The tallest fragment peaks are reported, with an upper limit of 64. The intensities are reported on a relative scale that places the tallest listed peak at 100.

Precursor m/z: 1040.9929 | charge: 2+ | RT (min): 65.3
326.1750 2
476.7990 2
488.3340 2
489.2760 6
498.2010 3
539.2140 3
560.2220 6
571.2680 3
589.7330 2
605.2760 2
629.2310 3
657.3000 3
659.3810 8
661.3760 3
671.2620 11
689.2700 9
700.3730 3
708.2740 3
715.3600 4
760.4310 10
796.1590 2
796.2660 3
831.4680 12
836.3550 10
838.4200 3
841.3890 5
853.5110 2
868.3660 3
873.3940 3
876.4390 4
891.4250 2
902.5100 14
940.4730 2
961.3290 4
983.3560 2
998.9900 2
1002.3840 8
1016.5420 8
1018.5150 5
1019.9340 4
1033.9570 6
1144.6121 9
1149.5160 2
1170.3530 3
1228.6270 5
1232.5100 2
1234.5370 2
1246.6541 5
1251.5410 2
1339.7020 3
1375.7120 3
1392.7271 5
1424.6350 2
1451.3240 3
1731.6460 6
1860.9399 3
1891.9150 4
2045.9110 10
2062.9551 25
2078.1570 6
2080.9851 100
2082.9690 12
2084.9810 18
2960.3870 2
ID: DSQQTEFTQNAATGLNISR (prob. 99%)
Modifications: none
Theoretical neutral mass: 2079.9821 Da
Cleavages seen: 10 of 18
Source protein: NEDD4-binding protein 1 (N4BP1, O75113)
Protein's organism: Homo sapiens
Peak annotations:
326.1750 2 unassigned
476.7990 2 unassigned
488.3340 2 unassigned
489.2760 6 y4
498.2010 3 unassigned
539.2140 3 unassigned
560.2220 6 b5
571.2680 3 unassigned
589.7330 2 unassigned
605.2760 2 unassigned
629.2310 3 unassigned
657.3000 3 unassigned
659.3810 8 y6
661.3760 3 unassigned
671.2620 11 b6-18
689.2700 9 b6
700.3730 3 unassigned
708.2740 3 unassigned
715.3600 4 unassigned
760.4310 10 y7
796.1590 2 unassigned
796.2660 3 unassigned
831.4680 12 y8
836.3550 10 b7
838.4200 3 unassigned
841.3890 5 unassigned
853.5110 2 unassigned
868.3660 3 unassigned
873.3940 3 unassigned
876.4390 4 unassigned
891.4250 2 unassigned
902.5100 14 y9
940.4730 2 unassigned
961.3290 4 unassigned
983.3560 2 unassigned
998.9900 2 unassigned
1002.3840 8 unassigned
1016.5420 8 y10
1018.5150 5 unassigned
1019.9340 4 unassigned
1033.9570 6 unassigned
1144.6121 9 y11
1149.5160 2 unassigned
1170.3530 3 unassigned
1228.6270 5 y12-17
1232.5100 2 b11-18
1234.5370 2 unassigned
1246.6541 5 unassigned
1251.5410 2 unassigned
1339.7020 3 unassigned
1375.7120 3 y13-17
1392.7271 5 y13
1424.6350 2 unassigned
1451.3240 3 unassigned
1731.6460 6 unassigned
1860.9399 3 y17-18
1891.9150 4 unassigned
2045.9110 10 unassigned
2062.9551 25 unassigned
2078.1570 6 unassigned
2080.9851 100 precursor
2082.9690 12 unassigned
2084.9810 18 unassigned
2960.3870 2 unassigned

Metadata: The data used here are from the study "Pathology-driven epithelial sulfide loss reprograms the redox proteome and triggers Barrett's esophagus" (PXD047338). Species of origin: Homo sapiens. Sample conditions: material: esophageal biopsy. Peptides were generated by digestion with trypsin. MS instrument: timsTOF Pro 2.